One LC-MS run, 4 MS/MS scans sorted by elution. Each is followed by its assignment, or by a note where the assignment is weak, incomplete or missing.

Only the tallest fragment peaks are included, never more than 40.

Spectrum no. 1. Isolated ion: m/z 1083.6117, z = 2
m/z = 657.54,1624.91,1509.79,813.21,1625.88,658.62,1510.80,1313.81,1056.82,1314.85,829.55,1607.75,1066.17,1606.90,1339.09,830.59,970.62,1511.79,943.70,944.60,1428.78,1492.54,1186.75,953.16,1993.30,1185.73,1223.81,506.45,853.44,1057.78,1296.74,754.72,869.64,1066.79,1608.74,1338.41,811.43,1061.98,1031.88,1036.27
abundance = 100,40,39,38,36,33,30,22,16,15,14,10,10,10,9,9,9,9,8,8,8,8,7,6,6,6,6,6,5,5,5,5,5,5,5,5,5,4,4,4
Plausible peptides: {"ILTTLPVDKEINGN(+0.98)GAGIAIR": 0.98}
Molecular formula: C95H164N26O31
Explained intensity: 83%
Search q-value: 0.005
What each peak is:
657.54 y7
829.55 y9
943.70 y10
1056.82 y11
1185.73 y12
1313.81 y13
1428.78 y14
1624.91 y16
813.21 y16++
869.64 y17++
970.62 y19++
853.44 b8
1223.81 b11
1509.79 b14
811.43 y9-H2O
1296.74 y13-NH3
1606.90 y16-H2O
1607.75 y16-NH3
658.62 y7 isotope
830.59 y9 isotope
1057.78 y11 isotope
1314.85 y13 isotope
1510.80 b14 isotope
1608.74 y16-NH3 isotope
1625.88 y16 isotope

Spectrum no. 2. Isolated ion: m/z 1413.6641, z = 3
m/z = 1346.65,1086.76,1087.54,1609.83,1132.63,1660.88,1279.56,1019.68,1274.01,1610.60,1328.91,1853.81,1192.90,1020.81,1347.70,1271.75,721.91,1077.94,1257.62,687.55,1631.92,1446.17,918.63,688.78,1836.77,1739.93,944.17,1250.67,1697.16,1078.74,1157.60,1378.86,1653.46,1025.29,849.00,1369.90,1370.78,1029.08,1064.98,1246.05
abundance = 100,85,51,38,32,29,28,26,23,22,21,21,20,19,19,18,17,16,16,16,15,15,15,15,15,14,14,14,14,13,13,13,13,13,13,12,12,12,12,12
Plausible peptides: {"LSSDKNRDGAVILGWTGDNGDPDNFMDTLLGC(+57.02)DAVGGNNR as its M+2 isotope": 0.85, "something else": 0.15}
Molecular formula: C175H274N54O65S2
Explained intensity: 50%
What each peak is:
687.55 y7
1019.68 y10
1132.63 y11
1346.65 y13
1739.93 y16
1369.90 b13
1029.08 b20++
1086.76 b21++
1192.90 b23++
1446.17 b27++
1609.83 b30++
1853.81 y17 or y35++
1020.81 y10 isotope
1347.70 y13 isotope
1370.78 b13 isotope

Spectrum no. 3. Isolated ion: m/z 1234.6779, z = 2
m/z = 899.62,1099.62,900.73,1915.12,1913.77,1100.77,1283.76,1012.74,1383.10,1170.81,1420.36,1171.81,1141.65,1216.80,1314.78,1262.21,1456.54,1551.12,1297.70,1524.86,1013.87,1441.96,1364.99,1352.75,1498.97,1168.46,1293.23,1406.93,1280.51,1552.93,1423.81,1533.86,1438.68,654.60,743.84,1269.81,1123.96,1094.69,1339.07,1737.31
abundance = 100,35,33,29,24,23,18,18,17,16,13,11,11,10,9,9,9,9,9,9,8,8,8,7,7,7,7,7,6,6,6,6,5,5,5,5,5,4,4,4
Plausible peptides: {"INVLNPSTMDVLASLPSAGLAEVR as its M+1 isotope": 0.75, "INVLN(+0.98)PSTMDVLASLPSAGLAEVR": 0.05, "IN(+0.98)VLNPSTMDVLASLPSAGLAEVR": 0.05}
Deamidation and a 13C precursor both add about 1 Da.
What each peak is under the best match:
899.62 y9
1012.74 y10
1099.62 y11
1170.81 y12
1283.76 y13
1383.10 y14
1913.77 y19
1297.70 b12
1364.99 y14-H2O
1438.68 b14-NH3
1269.81 a12
900.73 y9 isotope
1013.87 y10 isotope
1100.77 y11 isotope
1171.81 y12 isotope

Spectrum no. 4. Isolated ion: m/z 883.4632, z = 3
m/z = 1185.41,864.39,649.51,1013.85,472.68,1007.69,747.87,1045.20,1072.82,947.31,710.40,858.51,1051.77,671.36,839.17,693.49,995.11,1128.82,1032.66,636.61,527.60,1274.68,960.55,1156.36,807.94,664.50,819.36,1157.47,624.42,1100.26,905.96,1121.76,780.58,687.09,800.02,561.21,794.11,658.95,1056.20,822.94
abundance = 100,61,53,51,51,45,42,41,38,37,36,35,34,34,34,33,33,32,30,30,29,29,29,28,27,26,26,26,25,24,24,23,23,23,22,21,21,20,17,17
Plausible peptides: {"FESGMVVNPVTIGPDATLADALGLMK as its M+2 isotope": 0.90}
Molecular formula: C117H192N28O37S2
Explained intensity: 32%
What each peak is:
561.21 y5
1032.66 y10
687.09 y14++
794.11 y16++
864.39 b8
1274.68 b12
807.94 b16++
858.51 b17++
1100.26 b22++
1128.82 b23++
1185.41 b24++
905.96 b18-H2O++

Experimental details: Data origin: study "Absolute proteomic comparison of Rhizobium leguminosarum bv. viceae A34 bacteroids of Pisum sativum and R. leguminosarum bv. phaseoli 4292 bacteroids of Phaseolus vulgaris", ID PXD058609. Bacteroids purified from nodules, proteins acetone-precipitated, reduced, alkylated, digested with trypsin/Lys-C, spiked with Hi3 Phos B standard; nanoACQUITY UPLC 100 min gradient, LTQ-Orbitrap. The proteins underwent trypsin digestion. MS instrument: LTQ Orbitrap | fragmentation: CID. Fragments were measured at unit resolution, so match them within 0.5 m/z.